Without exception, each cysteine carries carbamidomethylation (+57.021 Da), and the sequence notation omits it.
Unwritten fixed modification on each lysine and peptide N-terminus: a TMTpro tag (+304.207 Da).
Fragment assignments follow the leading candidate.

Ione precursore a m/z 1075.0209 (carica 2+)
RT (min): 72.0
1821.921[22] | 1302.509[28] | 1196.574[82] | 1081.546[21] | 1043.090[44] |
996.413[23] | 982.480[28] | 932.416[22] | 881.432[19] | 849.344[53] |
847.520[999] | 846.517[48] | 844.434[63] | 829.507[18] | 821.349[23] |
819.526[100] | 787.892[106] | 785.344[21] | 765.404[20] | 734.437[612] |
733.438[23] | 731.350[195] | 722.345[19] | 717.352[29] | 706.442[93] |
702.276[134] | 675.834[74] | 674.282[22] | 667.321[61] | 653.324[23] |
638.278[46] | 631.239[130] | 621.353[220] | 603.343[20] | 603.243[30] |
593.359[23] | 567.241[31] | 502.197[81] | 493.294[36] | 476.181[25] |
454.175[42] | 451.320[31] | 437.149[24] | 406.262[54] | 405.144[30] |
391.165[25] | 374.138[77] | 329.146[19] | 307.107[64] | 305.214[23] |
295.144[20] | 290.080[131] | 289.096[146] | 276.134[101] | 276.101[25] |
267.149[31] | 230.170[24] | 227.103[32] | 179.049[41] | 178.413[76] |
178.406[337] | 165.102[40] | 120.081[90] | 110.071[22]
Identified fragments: y1 +C at 179.05, y2 +Q at 307.11, y3 +F at 454.18, y10 at 1302.51, b1 +T at 406.26, b2 +S at 493.29, b3 +Q at 621.35, b4 +L at 734.44, b5 +I at 847.52, y2-H2O at 289.10, y2-NH3 at 290.08, y3-NH3 at 437.15, b3-H2O at 603.34, b5-H2O at 829.51, a3 at 593.36, a4 at 706.44, a5 at 819.53, int(PE) at 227.10, int(FF-CO) at 267.15, int(M(+15.99)Q) at 276.10, int(FQ) at 276.13, int(FF) at 295.14, int(QEA) at 329.15, int(PEM(+15.99)) at 374.14, int(EM(+15.99)Q) at 405.14, int(M(+15.99)QEA) at 476.18, int(PEM(+15.99)Q) at 502.20, int(PEM(+15.99)QE) at 631.24, int(PEM(+15.99)QEA) at 702.28, F immonium at 120.08, intact tag at 305.21
Peptide candidates:
1. TSQLIPEM(+15.99)QEAFFQC 0.98
Theoretical neutral mass: 2148.0192 Da
Precursor error: +3.7 ppm
Backbone bonds with an ion: 8 of 14
Protein: DNA replication licensing factor MCM4 (MCM4, P33991)
Species: Homo sapiens
Measured neutral mass: 2148.027 Da
Specificity: one end was not made by the enzyme
Stretches of unproven order: P6-F12

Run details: Origin (species): Homo sapiens. The sample: strain: HCT116; material: cell lysate; extract: soluble fraction after 48-58 °C heat gradient; multiplexed treatments: water control, O-acetyl-ADP-ribose, ADP-ribose, nicotinamide, NAD, AMP (1 mM each). The protease used was trypsin. Mass spectrometer Orbitrap Fusion Lumos, fragmentation HCD.